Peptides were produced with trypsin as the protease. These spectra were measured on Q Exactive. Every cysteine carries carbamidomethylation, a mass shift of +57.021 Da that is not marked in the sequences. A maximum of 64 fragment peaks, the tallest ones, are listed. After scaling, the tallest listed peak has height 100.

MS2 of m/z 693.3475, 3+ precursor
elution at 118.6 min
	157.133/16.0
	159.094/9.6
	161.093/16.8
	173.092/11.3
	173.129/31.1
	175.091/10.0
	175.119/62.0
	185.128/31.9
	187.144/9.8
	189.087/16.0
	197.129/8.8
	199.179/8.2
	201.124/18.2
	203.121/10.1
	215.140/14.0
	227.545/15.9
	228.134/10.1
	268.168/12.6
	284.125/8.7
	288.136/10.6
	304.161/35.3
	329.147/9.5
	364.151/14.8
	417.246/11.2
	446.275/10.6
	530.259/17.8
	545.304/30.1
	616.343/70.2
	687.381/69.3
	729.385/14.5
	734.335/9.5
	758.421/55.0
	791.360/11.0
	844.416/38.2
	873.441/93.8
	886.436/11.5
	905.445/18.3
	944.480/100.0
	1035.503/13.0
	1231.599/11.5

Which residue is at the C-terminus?
Arginine [R].

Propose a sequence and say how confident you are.
1. LADAYEALGMVADAAAQLER (high)

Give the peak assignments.
a2 157.133, y1 175.119, b2 185.128, internal GMV 288.136, y2 304.161, internal ADAA 329.147, internal AYE 364.151, y3 417.246, y4 545.304, y5 616.343, y6 687.381, b7 734.335, y7 758.421, y8 873.441, b9-H2O 886.436, y9 944.480, y12 1231.599

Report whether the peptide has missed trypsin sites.
The peptide contains none.

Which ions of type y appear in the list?
y1, y2, y3, y4, y5, y6, y7, y8, y9 and y12.

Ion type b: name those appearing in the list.
b2 and b7.